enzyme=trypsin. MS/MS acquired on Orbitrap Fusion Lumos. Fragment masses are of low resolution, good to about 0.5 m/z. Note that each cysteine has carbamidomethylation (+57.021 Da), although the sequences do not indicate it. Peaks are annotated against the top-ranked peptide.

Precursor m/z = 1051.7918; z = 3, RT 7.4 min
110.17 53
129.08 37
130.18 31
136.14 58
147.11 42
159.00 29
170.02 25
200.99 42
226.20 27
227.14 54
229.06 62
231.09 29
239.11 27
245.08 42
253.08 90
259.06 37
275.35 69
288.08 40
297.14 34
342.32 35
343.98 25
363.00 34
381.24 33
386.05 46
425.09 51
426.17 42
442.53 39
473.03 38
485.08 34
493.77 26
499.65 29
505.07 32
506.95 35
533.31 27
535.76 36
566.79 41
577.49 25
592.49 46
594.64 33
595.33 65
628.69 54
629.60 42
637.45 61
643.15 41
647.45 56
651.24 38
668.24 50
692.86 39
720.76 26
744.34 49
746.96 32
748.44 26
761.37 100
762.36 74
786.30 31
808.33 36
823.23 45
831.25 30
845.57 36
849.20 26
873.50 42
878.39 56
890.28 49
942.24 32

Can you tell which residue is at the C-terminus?
K, lysine.

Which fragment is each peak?
y1 +K at 147.11 | y2 +K at 275.35 | y4 +EE at 533.31 | y5 +N at 647.45 | y6 +N at 761.37 | y7 +E at 890.28 | b2 +WT at 288.08 | b3 +H at 425.09 | b5 +DK at 668.24 | b6 +Y at 831.25 | b14++ at 823.23 | imm H at 110.17 | imm Y at 136.14 | imm W at 159.00

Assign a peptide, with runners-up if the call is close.
WTHDKYQGDGIVEDEEETMENNEEKK (prob. 0.99)

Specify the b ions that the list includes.
b2, b3, b5, b6 and b14.

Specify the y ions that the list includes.
y1, y2, y4, y5, y6 and y7.

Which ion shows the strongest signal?
The annotation at m/z 761.37 is y6, which stands for the last 6 residues (NNEEKK), charge 1+.